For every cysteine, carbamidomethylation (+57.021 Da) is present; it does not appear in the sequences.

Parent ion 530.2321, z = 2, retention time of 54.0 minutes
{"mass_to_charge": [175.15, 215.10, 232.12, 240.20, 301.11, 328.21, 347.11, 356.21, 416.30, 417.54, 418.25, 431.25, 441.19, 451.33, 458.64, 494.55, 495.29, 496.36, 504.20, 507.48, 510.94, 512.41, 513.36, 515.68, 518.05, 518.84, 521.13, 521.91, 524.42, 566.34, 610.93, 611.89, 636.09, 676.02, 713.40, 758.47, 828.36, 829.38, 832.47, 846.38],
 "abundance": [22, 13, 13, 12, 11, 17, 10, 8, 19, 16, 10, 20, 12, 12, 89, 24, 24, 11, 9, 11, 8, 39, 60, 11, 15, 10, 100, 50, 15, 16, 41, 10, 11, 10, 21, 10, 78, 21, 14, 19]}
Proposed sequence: ACDFDYLR, probability 99%
Molecular formula: C46H66N12O15S; Calculated mass: 1058.4491 Da; Intensity explained: 32%; Cleavages seen: 5 of 7; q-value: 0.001; Protein's organism: Homo sapiens; Specificity: one end was not made by the enzyme
Ions assigned:
* 521.13 = precursor-H2O++
* 828.36 = y6
* 175.15 = y1
* 713.40 = y5
* 829.38 = y6 isotope
* 566.34 = y4
* 232.12 = b2
* 451.33 = y3
* 347.11 = b3

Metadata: Taxon: Homo sapiens. Digestion enzyme: trypsin. Fragmentation was carried out by CID. Fragment m/z values are accurate only to about 0.5.